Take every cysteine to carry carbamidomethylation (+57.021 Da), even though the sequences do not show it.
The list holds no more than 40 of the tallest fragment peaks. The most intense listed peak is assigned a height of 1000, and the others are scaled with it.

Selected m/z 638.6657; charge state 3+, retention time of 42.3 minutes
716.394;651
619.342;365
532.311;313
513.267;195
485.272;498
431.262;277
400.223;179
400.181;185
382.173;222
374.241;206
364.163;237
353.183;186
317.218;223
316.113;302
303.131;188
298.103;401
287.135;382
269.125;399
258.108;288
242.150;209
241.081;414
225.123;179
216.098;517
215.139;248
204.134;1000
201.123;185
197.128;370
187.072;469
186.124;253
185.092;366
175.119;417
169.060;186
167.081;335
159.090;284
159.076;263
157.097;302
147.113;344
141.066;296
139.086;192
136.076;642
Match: ASQLQEGEEILPSTGGIGK - firm
Mods: none; Precursor mass error: +0.6 ppm; Intensity explained: 53%; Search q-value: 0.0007; Neutral mass: 1912.975 Da; Order taken from the database: A1-S2, Q5-L11
Ions assigned: 147.11: y(1) | 204.13: y(2) | 317.22: y(3) | 374.24: y(4) | 431.26: y(5) | 532.31: y(6) | 619.34: y(7) | 716.39: y(8) | 159.08: b(2) | 287.14: b(3) | 400.22: b(4) | 186.12: y(2)-18 | 141.07: b(2)-18 | 269.13: b(3)-18 | 216.10: internal TGG | 298.10: internal EGE-18 | 303.13: internal STGG | 316.11: internal EGE | 400.18: internal PSTGG | 513.27: internal PSTGGI

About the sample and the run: Cleavage enzyme: trypsin. MS/MS fragmentation: HCD.